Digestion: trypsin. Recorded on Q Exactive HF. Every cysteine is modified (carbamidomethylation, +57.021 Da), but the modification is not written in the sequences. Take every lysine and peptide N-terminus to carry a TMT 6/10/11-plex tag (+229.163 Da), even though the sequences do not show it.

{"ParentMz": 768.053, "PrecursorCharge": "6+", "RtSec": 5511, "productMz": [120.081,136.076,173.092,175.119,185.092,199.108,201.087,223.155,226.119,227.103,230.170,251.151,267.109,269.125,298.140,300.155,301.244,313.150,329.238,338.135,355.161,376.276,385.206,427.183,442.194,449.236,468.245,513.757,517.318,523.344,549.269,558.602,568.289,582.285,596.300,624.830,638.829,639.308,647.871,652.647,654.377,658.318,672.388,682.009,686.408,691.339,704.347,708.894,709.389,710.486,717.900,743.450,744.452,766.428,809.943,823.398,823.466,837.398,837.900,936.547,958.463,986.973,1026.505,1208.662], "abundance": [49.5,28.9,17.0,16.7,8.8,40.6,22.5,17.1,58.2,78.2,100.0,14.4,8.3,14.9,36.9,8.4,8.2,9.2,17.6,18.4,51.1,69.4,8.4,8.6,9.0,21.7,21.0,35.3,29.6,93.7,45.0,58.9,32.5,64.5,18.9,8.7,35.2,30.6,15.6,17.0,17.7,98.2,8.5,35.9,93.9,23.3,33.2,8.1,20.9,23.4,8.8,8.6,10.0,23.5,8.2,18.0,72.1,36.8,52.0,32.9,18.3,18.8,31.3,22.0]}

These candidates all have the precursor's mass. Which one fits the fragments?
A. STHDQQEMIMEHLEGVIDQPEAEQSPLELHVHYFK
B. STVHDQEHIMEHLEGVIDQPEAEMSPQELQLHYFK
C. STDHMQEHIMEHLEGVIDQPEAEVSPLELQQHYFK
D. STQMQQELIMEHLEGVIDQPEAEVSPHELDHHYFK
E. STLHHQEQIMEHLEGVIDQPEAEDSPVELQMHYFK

Answer: B

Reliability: 0.99
Annotated peaks: 376.276 = y1, 523.344 = y2, 686.408 = y3, 823.466 = y4, 936.547 = y5, 717.900 = y9++, 766.428 = y10++, 809.943 = y11++, 517.318 = b3, 654.377 = b4, 385.206 = b5++, 449.236 = b6++, 1026.505 = b7, 513.757 = b7++, 582.285 = b8++, 638.829 = b9++, 704.347 = b10++, 837.398 = b12++, 558.602 = b12+++, 596.300 = b13+++, 958.463 = b14++, 639.308 = b14+++, 986.973 = b15++, 658.318 = b15+++, 691.339 = b16+++, 708.894 = y9-H2O++, 709.389 = y9-NH3++, 173.092 = internal EA-CO, 185.092 = internal SP, 199.108 = internal PE-CO, 201.087 = internal EA, 223.155 = internal HI-CO, 226.119 = internal QP, 227.103 = internal PE, 251.151 = internal HI, 267.109 = internal EH, 298.140 = internal PEA, 300.155 = internal LEG, 313.150 = internal SPQ, 355.161 = internal QPE, 427.183 = internal PEAE, 442.194 = internal SPQE, 468.245 = internal PQEL, 120.081 = imm(F), 136.076 = imm(Y), 230.170 = cleaved tag, 837.900 = b12++ 13C